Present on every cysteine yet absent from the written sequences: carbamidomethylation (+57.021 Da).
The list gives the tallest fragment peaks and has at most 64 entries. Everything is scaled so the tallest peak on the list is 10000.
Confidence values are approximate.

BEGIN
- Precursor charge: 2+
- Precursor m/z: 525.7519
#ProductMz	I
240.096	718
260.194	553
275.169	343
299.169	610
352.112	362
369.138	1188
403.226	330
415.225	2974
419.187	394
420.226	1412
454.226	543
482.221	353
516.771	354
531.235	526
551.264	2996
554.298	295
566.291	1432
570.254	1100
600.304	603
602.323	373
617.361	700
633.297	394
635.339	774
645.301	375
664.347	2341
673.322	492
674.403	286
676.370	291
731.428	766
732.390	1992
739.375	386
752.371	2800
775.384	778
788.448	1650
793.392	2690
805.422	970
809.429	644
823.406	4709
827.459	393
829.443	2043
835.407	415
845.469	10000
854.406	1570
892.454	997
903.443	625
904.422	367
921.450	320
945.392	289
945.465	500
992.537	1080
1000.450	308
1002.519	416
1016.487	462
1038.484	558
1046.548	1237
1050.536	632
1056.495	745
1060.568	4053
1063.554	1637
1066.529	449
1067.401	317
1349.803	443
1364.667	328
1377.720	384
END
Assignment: EQELMCIK, secure, 99%
Modifications: only the fixed ones
Monoisotopic mass: 1049.4886 Da
Precursor error: +0.7 ppm
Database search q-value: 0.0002
Precursor neutral mass: 1049.489 Da
Fragment ions:
- b2-H2O, 240.096
- y2, 260.194
- b3-H2O, 369.138
- y3, 420.226
- b4-H2O, 482.221
- y4, 551.264
- y5, 664.347
- y6-H2O, 775.384
- y6, 793.392
- y7-H2O, 903.443
- y7-NH3, 904.422
- y7, 921.450

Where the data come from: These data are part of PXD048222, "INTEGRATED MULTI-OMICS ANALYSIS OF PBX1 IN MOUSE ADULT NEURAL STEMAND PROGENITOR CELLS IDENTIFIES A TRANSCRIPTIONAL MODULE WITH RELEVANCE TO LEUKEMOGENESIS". The sample comes from Mus musculus. Proteolytic enzyme: trypsin. The mass spectrometer was timsTOF Pro 2. Note that fragments of known charge are reported as if singly charged.